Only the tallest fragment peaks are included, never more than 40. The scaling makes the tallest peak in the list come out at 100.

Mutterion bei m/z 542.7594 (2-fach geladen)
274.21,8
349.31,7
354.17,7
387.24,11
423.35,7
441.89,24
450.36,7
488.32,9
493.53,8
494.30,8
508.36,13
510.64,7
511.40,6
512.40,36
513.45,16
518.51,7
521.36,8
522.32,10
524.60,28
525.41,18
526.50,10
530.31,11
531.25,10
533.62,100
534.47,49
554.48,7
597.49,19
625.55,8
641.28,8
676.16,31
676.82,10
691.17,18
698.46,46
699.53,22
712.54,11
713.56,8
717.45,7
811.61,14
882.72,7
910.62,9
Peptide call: SDALTM(+15.99)QFR [99%]
PTMs: oxidation on M6 | Elemental formula: C45H73N13O16S | Monoisotopic mass: 1083.5019 Da | Matched intensity: 43% | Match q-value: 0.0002 | Observed mass: 1083.504 Da
Peaks accounted for: b3 = 274.21 | b4 = 387.24 | y7^2+ = 441.89 | y3 = 450.36 | b5 = 488.32 | p-H2O^2+ = 533.62 | y4 = 597.49 | y5 = 698.46 | y5 13C = 699.53 | y6 = 811.61 | y7 = 882.72 | b8 = 910.62

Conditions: The sample originates from Selaginella moellendorffii. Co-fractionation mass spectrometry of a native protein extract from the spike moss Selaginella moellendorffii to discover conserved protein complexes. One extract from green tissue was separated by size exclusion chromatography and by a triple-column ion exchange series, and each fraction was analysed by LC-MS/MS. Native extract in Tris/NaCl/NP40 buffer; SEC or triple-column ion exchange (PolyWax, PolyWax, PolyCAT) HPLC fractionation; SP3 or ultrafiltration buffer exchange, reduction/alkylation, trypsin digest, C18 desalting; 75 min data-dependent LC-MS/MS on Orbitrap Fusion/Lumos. Enzyme used for proteolysis: trypsin. The instrument in this experiment was Orbitrap Fusion Lumos. Expect fragment mass errors of up to 0.5 m/z.